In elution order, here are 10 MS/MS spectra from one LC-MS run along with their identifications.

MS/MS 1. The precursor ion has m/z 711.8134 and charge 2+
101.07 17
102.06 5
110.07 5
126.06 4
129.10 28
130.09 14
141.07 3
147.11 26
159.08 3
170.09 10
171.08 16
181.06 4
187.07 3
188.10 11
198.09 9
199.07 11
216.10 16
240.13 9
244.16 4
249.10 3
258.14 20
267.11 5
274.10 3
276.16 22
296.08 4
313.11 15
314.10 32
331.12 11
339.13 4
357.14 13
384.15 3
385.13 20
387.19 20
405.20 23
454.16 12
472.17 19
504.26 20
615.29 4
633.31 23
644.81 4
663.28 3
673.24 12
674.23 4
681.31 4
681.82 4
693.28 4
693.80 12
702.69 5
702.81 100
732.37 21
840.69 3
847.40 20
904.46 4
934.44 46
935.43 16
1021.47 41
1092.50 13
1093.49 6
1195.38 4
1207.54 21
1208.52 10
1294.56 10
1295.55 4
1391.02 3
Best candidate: QSN[+0.9840]ASSDVEVEEK
Certainty: 0.99
Other contenders: none
Calculated mass: 1421.6158 Da
Bonds covered: 12 of 12
Identified fragments:
* 101.07 = a1
* 102.06 = Imm-E
* 129.10 = y1-H2O
* 130.09 = y1-NH3
* 141.07 = int. AS-H2O
* 147.11 = y1
* 159.08 = int. AS
* 187.07 = int. N[+0.9840]A
* 188.10 = a2
* 198.09 = b2-H2O
* 199.07 = b2-NH3
* 216.10 = b2
* 258.14 = y2-H2O
* 274.10 = int. SN[+0.9840]A
* 276.16 = y2
* 313.11 = b3-H2O
* 314.10 = b3-NH3
* 331.12 = b3
* 384.15 = b4-H2O
* 385.13 = b4-NH3
* 387.19 = y3-H2O
* 405.20 = y3
* 472.17 = b5-NH3
* 504.26 = y4
* 615.29 = y5-H2O
* 633.31 = y5
* 673.24 = b7-H2O
* 674.23 = b7-NH3
* 702.81 = parent-H2O++
* 732.37 = y6
* 847.40 = y7
* 934.44 = y8
* 1021.47 = y9
* 1092.50 = y10
* 1207.54 = y11
* 1294.56 = y12

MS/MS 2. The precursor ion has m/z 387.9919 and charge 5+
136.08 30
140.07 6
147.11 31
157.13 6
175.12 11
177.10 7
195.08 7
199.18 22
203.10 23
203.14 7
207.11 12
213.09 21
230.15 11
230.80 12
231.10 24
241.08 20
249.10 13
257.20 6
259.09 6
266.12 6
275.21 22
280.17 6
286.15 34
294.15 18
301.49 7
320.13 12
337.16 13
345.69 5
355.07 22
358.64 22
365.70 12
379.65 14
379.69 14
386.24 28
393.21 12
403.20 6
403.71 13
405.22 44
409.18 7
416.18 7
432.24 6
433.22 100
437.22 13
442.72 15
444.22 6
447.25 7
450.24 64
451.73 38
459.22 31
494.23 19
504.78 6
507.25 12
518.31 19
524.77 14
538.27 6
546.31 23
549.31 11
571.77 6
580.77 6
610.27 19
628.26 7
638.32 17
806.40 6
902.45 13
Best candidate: REFLTEEEPDDKGDKK
Certainty: 0.99
Other contenders: none
Calculated mass: 1934.9222 Da
Bonds covered: 10 of 15
Identified fragments:
* 147.11 = y1
* 230.80 = y6+++
* 257.20 = y2-H2O
* 275.21 = y2
* 286.15 = b2
* 301.49 = y8+++
* 345.69 = y6++
* 379.69 = b6-H2O++
* 403.20 = y7++
* 405.22 = a3
* 416.18 = int. DDKG
* 433.22 = b3
* 442.72 = y8-H2O++
* 444.22 = b7-H2O++
* 447.25 = y4
* 451.73 = y8++
* 507.25 = y9-H2O++
* 518.31 = a4
* 546.31 = b4
* 571.77 = y10-H2O++
* 580.77 = y10++
* 628.26 = int. PDDKGD
* 902.45 = y8

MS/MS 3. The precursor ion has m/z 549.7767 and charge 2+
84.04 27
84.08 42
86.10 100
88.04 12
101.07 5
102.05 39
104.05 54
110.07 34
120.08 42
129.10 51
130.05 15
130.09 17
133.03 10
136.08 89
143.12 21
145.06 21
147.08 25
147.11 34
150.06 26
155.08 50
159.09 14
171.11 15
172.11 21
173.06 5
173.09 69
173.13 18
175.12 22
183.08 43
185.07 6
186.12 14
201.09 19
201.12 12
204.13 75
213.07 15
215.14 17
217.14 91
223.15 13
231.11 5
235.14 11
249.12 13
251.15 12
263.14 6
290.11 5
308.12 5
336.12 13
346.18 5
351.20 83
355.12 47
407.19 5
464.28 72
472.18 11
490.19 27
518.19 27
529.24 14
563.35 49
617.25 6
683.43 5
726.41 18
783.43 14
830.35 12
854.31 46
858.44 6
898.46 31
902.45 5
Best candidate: EAN[+0.9840]GYVLFGK
Certainty: 0.99
Other contenders: none
Calculated mass: 1097.5393 Da
Bonds covered: 8 of 9
Identified fragments:
* 84.04 = Imm-E-H2O
* 84.08 = Imm-K-NH3
* 86.10 = Imm-L/I
* 102.05 = a1
* 120.08 = Imm-F
* 129.10 = y1-H2O
* 130.09 = y1-NH3
* 136.08 = Imm-Y
* 145.06 = int. N[+0.9840]G-CO
* 147.11 = y1
* 173.06 = int. N[+0.9840]G
* 173.09 = a2
* 183.08 = b2-H2O
* 186.12 = y2-H2O
* 201.09 = b2
* 204.13 = y2
* 235.14 = int. YV-CO
* 263.14 = int. YV
* 336.12 = int. N[+0.9840]GY
* 351.20 = y3
* 355.12 = b4-H2O
* 464.28 = y4
* 518.19 = b5-H2O
* 563.35 = y5
* 617.25 = b6-H2O
* 726.41 = y6
* 783.43 = y7
* 898.46 = y8

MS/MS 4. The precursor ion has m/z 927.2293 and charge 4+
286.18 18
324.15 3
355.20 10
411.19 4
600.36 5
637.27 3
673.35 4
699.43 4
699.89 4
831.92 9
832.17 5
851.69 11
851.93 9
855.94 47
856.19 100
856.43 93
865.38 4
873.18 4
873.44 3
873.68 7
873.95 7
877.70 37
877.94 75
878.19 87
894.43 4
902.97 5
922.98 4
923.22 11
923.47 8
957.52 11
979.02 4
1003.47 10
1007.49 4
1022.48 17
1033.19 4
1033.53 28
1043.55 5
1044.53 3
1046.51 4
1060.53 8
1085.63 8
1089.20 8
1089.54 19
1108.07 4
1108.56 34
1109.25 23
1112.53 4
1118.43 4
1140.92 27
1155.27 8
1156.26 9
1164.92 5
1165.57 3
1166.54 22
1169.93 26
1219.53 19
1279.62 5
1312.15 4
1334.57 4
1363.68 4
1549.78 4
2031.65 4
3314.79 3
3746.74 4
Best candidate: VVSPPEPEKEEAAKEEATKEEEAIKEEVVKEPK
Certainty: 0.90
Other contenders: none
Calculated mass: 3704.8884 Da
Bonds covered: 13 of 32
Identified fragments:
* 286.18 = b3
* 355.20 = y3-H2O
* 600.36 = y5
* 699.43 = y6
* 699.89 = y12++
* 855.94 = y30++++
* 856.19 = y30++++ isotope
* 856.43 = y30++++ 2nd isotope
* 877.70 = y31++++
* 877.94 = y31++++ isotope
* 878.19 = y31++++ 2nd isotope
* 922.98 = parent-NH3++++
* 957.52 = y8
* 979.02 = y17++
* 1033.19 = y27+++
* 1043.55 = y18++
* 1085.63 = y9
* 1108.07 = y19++
* 1108.56 = y29+++
* 1140.92 = y30+++
* 1169.93 = y31+++
* 1363.68 = b13

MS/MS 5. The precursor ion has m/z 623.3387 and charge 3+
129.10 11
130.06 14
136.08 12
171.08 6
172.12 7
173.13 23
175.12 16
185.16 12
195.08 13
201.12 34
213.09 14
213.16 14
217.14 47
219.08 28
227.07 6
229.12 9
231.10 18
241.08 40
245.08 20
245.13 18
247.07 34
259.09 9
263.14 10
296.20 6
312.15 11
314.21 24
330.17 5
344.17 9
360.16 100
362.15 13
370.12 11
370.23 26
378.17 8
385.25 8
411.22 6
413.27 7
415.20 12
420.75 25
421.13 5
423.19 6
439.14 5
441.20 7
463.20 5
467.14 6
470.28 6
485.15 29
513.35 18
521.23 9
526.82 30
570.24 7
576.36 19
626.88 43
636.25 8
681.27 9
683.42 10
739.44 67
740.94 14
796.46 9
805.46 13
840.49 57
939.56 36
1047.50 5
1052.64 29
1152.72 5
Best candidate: EEEDITVLVTPEKPLR
Certainty: 0.99
Other contenders: none
Calculated mass: 1866.9939 Da
Bonds covered: 12 of 15
Identified fragments:
* 173.13 = int. TV-CO
* 175.12 = y1
* 185.16 = int. VL-CO
* 201.12 = int. TV
* 213.16 = int. VL
* 227.07 = int. ED-H2O
* 229.12 = int. DI
* 231.10 = a2
* 241.08 = b2-H2O
* 245.08 = int. ED
* 259.09 = b2
* 296.20 = int. ITV-H2O
* 314.21 = int. ITV
* 370.12 = b3-H2O
* 370.23 = y6++
* 385.25 = y3
* 413.27 = int. TVLV
* 420.75 = y7++
* 470.28 = y8++
* 485.15 = b4-H2O
* 513.35 = y4
* 526.82 = y9++
* 576.36 = y10++
* 626.88 = y11++
* 683.42 = y12++
* 739.44 = y6
* 740.94 = y13++
* 805.46 = y14++
* 840.49 = y7
* 939.56 = y8
* 1052.64 = y9

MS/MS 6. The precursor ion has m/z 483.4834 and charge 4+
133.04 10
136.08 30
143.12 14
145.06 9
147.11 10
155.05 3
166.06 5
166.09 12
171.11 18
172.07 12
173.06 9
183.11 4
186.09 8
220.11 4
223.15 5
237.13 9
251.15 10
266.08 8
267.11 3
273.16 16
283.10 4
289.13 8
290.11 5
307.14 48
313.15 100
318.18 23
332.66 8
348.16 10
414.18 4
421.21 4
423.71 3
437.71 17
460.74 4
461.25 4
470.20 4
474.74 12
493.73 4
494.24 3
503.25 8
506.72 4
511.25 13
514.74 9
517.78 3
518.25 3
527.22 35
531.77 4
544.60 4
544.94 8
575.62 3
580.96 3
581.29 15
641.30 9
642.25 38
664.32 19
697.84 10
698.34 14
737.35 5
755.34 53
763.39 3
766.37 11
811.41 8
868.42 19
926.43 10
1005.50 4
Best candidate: DGQVHLFEHILN[+0.9840]GYC[+57.0215]K
Certainty: 0.99
Other contenders: none
Calculated mass: 1929.9043 Da
Bonds covered: 12 of 15
Identified fragments:
* 133.04 = Imm-C(cam)
* 136.08 = Imm-Y
* 145.06 = a2
* 147.11 = y1
* 155.05 = b2-H2O
* 173.06 = b2
* 186.09 = int. GQ
* 223.15 = int. HL-CO
* 237.13 = int. VH
* 251.15 = int. HL
* 267.11 = int. EH
* 283.10 = b3-H2O
* 289.13 = y2-H2O
* 290.11 = y2-NH3
* 307.14 = y2
* 414.18 = int. FEH
* 470.20 = y3
* 503.25 = y8++
* 511.25 = y12+++
* 527.22 = y4
* 641.30 = y10++
* 642.25 = y5
* 697.84 = y11++
* 698.34 = y11++ isotope
* 755.34 = y6
* 766.37 = y12++
* 868.42 = y7
* 926.43 = b8

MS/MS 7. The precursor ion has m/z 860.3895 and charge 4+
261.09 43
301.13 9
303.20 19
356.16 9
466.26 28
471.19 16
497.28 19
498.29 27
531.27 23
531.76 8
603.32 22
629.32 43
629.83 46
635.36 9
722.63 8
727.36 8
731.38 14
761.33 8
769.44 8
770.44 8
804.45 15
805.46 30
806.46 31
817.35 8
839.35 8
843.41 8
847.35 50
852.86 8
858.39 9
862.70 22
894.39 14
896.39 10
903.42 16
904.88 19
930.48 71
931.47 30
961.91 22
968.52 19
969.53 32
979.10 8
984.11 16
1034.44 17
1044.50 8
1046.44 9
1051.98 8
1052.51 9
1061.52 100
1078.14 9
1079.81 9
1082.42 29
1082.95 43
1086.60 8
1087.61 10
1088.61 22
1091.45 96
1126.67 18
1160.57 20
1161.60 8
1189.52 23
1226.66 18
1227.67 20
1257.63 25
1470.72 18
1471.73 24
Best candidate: EMIDPDKFC[+57.0215]SLC[+57.0215]HATFNDPVMAQQHYVGK
Certainty: 0.90
Other contenders: none
Calculated mass: 3437.5301 Da
Bonds covered: 13 of 28
Identified fragments:
* 261.09 = b2
* 301.13 = int. HY
* 303.20 = y3
* 356.16 = b3-H2O
* 466.26 = y4
* 471.19 = b4-H2O
* 531.27 = y9++
* 603.32 = y5
* 629.32 = y11++
* 629.83 = y11++ isotope
* 731.38 = y6
* 817.35 = b13++
* 852.86 = b14++
* 894.39 = b15-H2O++
* 903.42 = y16++
* 930.48 = y8
* 984.11 = y25+++
* 1044.50 = y9-NH3
* 1051.98 = y18++
* 1061.52 = y9
* 1082.95 = b18-NH3++
* 1091.45 = b18++
* 1160.57 = y10
* 1189.52 = b20++
* 1257.63 = y11

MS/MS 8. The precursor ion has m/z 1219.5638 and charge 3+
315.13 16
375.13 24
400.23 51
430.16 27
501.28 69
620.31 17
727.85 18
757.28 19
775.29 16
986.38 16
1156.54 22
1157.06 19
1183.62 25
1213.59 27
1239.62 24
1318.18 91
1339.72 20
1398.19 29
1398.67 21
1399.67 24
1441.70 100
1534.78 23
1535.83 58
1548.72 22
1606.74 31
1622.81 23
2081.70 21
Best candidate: MDQADDVSC[+57.0215]PLLNSC[+57.0215]LSESPVVLQC[+57.0215]THVTPQR
Certainty: 0.90
Other contenders: none
Calculated mass: 3655.6739 Da
Bonds covered: 9 of 31
Identified fragments:
* 315.13 = int. DQA
* 375.13 = b3
* 400.23 = y3
* 430.16 = int. DQAD
* 501.28 = y4
* 620.31 = y10++
* 757.28 = b7-H2O
* 775.29 = b7
* 1156.54 = y20++
* 1239.62 = y10
* 1318.18 = y23++
* 1398.19 = y24++
* 1441.70 = y25++
* 1548.72 = y27++

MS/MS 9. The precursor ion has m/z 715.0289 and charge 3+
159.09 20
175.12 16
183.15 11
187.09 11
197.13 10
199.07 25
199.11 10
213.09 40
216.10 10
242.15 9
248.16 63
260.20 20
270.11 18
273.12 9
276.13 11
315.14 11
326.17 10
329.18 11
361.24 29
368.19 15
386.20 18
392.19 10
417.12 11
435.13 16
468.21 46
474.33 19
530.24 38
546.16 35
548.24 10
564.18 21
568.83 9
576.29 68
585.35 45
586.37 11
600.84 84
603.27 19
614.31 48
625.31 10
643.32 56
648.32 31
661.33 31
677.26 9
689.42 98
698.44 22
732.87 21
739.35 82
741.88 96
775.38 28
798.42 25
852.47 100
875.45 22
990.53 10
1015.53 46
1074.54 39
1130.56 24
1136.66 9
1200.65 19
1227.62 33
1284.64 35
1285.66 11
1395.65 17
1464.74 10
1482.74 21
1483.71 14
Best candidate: GAFGSGALPTGPDYYSQLLTK
Certainty: 0.99
Other contenders: none
Calculated mass: 2142.0633 Da
Bonds covered: 12 of 20
Identified fragments:
* 199.11 = int. PT
* 213.09 = int. PD
* 216.10 = int. SQ
* 242.15 = int. QL
* 248.16 = y2
* 270.11 = int. GPD
* 273.12 = int. GSGA
* 276.13 = b3
* 315.14 = b4-H2O
* 329.18 = int. SQL
* 361.24 = y3
* 468.21 = int. PTGPD
* 474.33 = y4
* 530.24 = b7-H2O
* 548.24 = b7
* 585.35 = y5-NH3
* 614.31 = y10++
* 643.32 = b8-H2O
* 661.33 = b8
* 689.42 = y6
* 732.87 = y13-H2O++
* 741.88 = y13++
* 798.42 = y14++
* 852.47 = y7
* 1015.53 = y8
* 1130.56 = y9
* 1227.62 = y10
* 1284.64 = y11
* 1464.74 = y13-H2O
* 1482.74 = y13

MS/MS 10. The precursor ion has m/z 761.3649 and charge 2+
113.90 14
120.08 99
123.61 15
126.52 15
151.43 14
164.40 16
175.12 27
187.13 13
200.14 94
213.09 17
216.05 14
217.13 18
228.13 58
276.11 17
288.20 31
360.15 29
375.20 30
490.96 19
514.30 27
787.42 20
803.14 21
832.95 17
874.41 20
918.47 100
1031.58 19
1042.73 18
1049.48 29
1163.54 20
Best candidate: FPDLMMC[+57.0215]LPEIR
Certainty: 0.99
Other contenders: none
Calculated mass: 1520.7190 Da
Bonds covered: 6 of 11
Identified fragments:
* 120.08 = Imm-F
* 175.12 = y1
* 217.13 = a2
* 288.20 = y2
* 360.15 = b3
* 514.30 = y4
* 787.42 = y6
* 1049.48 = y8

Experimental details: This sample is of Homo sapiens origin. Experimental condition: strain: K562; treatment: none (nuclear proteome); extract: nuclear extract, FASP digest; method: label-free, SAX fractionation; fraction: SAX pH 4. The proteins had been digested by trypsin. The technique used to fragment the peptides was HCD.